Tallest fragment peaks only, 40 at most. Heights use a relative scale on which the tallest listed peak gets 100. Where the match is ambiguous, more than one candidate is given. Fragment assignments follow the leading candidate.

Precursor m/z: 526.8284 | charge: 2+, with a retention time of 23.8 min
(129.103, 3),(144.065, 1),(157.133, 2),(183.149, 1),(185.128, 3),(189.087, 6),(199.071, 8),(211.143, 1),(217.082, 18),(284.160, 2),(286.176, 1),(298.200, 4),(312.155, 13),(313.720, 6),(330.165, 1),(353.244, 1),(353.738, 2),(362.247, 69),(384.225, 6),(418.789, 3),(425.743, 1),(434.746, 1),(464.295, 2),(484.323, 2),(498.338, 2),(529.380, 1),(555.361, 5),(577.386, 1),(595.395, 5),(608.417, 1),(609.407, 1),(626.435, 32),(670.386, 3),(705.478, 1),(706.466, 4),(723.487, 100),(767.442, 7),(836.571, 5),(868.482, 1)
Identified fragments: 529.380: y4 | 626.435: y5 | 313.720: y5^2+ | 723.487: y6 | 362.247: y6^2+ | 836.571: y7 | 418.789: y7^2+ | 217.082: b2 | 330.165: b3 | 129.103: y1-18 | 609.407: y5-17 | 706.466: y6-17 | 199.071: b2-18 | 312.155: b3-18 | 189.087: a2 | 183.149: int(LP-28) | 211.143: int(LP) | 464.295: int(PPIR)
Best candidate: DTLPPIRLK (very strong)
Modified residues: none
Precursor mass error: +3.1 ppm
Matched intensity: 84%
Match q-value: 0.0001
Protein: Thioredoxin domain (Amuc_1841, B2UN47)
Position in protein: 253-261
Species: Akkermansia muciniphila
Observed mass: 1051.642 Da
Order taken from the database: D1-T2, I6-K9
Likely also present: ALTPDAPVLR (2+, m/z 526.81): 185.128: b2 | 286.176: b3 | 484.323: y4 | 555.361: y5 | 670.386: y6 | 767.442: y7 | 868.482: y8

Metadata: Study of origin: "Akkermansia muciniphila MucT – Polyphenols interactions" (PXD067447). Taxonomy: Akkermansia muciniphila ATCC BAA-835. The sample: strain: MucT (ATCC BAA-835); material: cells; medium: basal medium; treatment: vehicle control; time: 12 h. Protein digestion was performed with trypsin. MS instrument: Orbitrap Exploris 480 | fragmentation: HCD.